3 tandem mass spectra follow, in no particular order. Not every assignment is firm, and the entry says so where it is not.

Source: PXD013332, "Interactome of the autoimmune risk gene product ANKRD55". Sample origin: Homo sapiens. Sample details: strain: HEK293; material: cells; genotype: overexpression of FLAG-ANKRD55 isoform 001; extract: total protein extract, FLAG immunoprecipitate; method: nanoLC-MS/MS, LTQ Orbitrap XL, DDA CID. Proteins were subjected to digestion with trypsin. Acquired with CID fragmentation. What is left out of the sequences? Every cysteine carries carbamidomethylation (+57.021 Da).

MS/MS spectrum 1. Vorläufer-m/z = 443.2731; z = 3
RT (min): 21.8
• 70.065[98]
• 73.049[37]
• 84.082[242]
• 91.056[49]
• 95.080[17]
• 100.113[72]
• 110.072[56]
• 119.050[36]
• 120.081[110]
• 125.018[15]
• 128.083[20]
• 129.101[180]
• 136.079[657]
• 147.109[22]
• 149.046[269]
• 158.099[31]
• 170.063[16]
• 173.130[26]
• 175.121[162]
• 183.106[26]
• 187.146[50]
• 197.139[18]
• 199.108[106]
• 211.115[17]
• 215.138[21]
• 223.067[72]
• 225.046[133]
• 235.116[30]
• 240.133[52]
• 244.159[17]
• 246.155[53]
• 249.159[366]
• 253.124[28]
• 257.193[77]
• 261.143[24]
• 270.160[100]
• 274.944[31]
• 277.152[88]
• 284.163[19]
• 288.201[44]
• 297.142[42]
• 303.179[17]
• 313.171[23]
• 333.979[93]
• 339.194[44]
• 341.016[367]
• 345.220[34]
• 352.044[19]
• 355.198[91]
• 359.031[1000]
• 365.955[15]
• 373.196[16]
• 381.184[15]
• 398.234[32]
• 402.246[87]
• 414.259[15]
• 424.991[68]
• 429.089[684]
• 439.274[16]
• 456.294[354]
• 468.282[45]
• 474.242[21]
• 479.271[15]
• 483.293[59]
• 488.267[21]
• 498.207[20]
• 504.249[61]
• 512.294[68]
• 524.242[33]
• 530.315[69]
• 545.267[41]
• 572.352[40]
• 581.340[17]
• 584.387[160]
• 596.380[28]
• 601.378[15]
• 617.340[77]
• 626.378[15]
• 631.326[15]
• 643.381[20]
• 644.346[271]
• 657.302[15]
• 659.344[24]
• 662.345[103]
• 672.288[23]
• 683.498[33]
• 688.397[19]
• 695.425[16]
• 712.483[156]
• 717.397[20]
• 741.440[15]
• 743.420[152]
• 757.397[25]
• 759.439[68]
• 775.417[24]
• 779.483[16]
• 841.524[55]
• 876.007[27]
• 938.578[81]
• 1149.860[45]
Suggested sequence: YLLPEKKPLAR (99%)
Error: -3.7 ppm
Intensity explained: 21%
Source protein: Ankyrin repeat domain-containing protein 55 (ANKRD55, Q3KP44)
Position in protein: 416-426
Protein's organism: Homo sapiens
Measured neutral mass: 1326.797 Da
Stretches of unproven order: Y1-L2, P8-L9
Ion assignments:
y1	175.121
y2	246.155
y4	456.294
y5	584.387
y6	712.483
y7	841.524
y8	938.578
b2	277.152
a2	249.159
immonium P	70.065
immonium K-NH3	84.082

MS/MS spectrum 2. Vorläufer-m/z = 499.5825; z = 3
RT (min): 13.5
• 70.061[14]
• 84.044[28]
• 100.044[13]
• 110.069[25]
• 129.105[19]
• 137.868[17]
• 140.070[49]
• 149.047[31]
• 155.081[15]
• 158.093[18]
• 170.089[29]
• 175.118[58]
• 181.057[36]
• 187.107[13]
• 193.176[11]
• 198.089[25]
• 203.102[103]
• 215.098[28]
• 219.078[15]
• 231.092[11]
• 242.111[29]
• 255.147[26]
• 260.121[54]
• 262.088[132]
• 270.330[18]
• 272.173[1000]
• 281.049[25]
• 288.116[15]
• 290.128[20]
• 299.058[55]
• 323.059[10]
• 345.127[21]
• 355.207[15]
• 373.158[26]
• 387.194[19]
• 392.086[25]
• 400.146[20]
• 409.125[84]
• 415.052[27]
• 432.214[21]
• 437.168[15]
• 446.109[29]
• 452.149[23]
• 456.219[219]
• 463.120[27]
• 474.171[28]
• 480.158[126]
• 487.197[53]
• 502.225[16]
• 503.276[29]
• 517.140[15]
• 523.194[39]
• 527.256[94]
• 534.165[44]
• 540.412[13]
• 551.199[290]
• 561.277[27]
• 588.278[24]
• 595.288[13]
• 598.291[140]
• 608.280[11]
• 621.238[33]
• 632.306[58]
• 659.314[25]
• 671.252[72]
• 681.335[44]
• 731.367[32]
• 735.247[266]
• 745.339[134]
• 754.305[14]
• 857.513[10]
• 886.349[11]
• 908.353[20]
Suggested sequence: no peptide assigned
Measured neutral mass: 1495.726 Da

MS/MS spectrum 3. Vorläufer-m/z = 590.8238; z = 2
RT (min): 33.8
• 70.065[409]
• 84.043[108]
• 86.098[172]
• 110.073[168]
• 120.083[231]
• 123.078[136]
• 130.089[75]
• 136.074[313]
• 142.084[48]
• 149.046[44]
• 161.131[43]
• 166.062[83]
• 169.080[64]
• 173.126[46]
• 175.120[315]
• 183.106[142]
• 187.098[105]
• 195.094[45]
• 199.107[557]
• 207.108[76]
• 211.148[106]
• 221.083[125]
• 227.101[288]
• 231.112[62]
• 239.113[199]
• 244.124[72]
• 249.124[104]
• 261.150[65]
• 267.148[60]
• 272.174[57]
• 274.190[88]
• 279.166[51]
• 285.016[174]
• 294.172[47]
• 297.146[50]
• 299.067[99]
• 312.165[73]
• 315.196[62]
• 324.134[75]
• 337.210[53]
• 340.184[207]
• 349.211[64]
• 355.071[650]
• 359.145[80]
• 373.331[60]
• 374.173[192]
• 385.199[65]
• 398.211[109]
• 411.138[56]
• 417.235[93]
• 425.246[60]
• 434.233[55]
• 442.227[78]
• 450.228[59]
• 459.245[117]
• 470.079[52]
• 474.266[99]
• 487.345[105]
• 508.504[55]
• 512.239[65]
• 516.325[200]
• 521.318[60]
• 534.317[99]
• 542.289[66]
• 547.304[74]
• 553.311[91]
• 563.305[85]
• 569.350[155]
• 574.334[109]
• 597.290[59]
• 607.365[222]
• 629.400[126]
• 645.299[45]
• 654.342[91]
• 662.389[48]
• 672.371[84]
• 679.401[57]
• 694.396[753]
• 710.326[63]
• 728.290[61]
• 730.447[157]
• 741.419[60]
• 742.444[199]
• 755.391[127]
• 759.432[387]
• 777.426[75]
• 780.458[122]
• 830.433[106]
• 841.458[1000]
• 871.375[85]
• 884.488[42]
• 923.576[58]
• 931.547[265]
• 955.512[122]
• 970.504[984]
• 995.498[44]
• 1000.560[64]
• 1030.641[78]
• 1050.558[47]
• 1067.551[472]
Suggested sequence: IPEFSSFVVR (95%)
Error: +3.6 ppm
Intensity explained: 36%
Source protein: Aspartate--tRNA ligase, mitochondrial (DARS2, Q6PI48)
Position in protein: 41-50
Protein's organism: Homo sapiens
Measured neutral mass: 1179.633 Da
Stretches of unproven order: S6-V8
Ion assignments:
y1	175.120
y2	274.190
y5	607.365
y6	694.396
y7	841.458
y8	970.504
y9	1067.551
b2	211.148
b3	340.184
int PEF	374.173
immonium P	70.065
immonium L/I	86.098
immonium F	120.083